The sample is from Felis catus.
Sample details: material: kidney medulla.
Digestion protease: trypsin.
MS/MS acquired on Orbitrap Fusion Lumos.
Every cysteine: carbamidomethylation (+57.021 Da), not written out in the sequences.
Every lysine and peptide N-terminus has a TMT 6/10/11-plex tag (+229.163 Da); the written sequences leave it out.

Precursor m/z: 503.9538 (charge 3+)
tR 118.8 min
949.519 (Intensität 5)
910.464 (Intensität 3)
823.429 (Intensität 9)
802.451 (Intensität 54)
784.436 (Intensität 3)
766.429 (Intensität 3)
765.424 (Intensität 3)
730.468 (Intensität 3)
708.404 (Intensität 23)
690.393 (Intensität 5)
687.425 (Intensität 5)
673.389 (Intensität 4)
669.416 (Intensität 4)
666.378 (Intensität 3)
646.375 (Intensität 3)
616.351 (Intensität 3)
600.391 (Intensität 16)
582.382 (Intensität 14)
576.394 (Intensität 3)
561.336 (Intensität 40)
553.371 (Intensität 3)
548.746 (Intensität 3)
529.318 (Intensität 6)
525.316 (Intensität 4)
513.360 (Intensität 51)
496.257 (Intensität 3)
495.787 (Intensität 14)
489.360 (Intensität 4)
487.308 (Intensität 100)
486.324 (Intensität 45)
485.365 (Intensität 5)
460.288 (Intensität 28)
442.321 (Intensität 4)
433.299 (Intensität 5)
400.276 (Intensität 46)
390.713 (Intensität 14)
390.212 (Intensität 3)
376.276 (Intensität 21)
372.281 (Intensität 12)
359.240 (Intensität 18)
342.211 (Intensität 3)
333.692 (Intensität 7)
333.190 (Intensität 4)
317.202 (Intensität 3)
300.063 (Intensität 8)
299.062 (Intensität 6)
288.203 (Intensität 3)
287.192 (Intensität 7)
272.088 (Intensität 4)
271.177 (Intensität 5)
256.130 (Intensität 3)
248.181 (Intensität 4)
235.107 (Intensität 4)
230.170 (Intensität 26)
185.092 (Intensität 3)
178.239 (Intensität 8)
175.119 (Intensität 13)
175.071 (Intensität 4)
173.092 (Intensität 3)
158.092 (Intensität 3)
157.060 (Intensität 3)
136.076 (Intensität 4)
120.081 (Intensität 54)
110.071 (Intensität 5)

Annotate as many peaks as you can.
y1 = 175.12, y2 = 288.20, y3 = 359.24, y4 = 460.29, y5 = 561.34, y6 = 708.40, y7 = 823.43, y8 = 910.46, b1 = 287.19, b2 = 400.28, b3 = 513.36, b4 = 600.39, b5 = 687.43, b6 = 802.45, b7 = 949.52, y1-NH3 = 158.09, y2-NH3 = 271.18, y3-NH3 = 342.21, y6-H2O = 690.39, b4-H2O = 582.38, b5-H2O = 669.42, b6-H2O = 784.44, a2 = 372.28, a3 = 485.37, internal SS-H2O = 157.06, internal TA = 173.09, internal SS = 175.07, F immonium = 120.08, cleaved tag = 230.17

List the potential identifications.
GLISSDFTTALR
Match confidence: 99%

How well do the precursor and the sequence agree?
The theoretical m/z is 503.9540, which gives an error of -0.4 ppm.

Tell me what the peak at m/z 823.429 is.
Identity of m/z 823.429: y7 - the last 7 residues (DFTTALR), charge 1+.

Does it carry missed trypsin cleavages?
Count: 0.

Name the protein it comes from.
Trans-1,2-dihydrobenzene-1,2-diol dehydrogenase (BAX, A0ABI7Y9R1), residues 11 to 22.